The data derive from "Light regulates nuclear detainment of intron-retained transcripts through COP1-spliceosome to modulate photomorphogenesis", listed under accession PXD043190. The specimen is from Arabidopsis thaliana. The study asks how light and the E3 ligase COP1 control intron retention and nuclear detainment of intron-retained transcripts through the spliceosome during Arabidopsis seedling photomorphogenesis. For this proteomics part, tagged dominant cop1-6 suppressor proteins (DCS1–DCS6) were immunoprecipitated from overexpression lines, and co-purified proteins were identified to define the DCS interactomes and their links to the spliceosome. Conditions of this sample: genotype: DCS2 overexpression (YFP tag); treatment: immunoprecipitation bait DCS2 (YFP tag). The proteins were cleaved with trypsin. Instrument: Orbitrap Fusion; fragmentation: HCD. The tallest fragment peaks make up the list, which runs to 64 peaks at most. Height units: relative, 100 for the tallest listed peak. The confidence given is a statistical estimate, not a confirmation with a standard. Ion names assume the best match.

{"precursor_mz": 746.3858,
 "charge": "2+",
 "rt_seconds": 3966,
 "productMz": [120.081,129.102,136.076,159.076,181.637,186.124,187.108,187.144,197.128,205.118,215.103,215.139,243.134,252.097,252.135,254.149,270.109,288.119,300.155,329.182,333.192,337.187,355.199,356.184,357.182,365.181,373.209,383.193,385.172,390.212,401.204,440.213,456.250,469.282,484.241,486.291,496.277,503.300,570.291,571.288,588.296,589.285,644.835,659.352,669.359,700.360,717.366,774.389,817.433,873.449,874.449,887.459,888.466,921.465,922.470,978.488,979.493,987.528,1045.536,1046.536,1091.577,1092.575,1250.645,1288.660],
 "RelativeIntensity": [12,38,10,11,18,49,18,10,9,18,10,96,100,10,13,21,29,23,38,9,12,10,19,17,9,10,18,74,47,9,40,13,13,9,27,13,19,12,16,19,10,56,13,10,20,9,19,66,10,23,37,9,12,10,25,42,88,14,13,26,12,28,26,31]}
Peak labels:
205.118 → y2
589.285 → y6
774.389 → y8
921.465 → y9
978.488 → y10
1091.577 → y11
243.134 → b2
300.155 → b3
401.204 → b4
187.108 → y2-18
588.296 → y12-17^2
383.193 → b4-18
496.277 → b5-18
700.360 → b7-18
215.139 → a2
373.209 → a4
159.076 → int(GT)
186.124 → int(GK)
215.103 → int(DV)
270.109 → int(EGT-18)
288.119 → int(EGT)
329.182 → int(GTIG)
333.192 → int(FGK)
385.172 → int(PTAD)
390.212 → int(GFGK)
484.241 → int(PTADV)
120.081 → F immonium
Match: LEGTIGFGKPTADVS (prob. 99%)
Molecular formula: C66H106N16O23
Precursor mass error: -3.1 ppm
Neutral mass: 1490.757 Da
Termini: one end was not made by the enzyme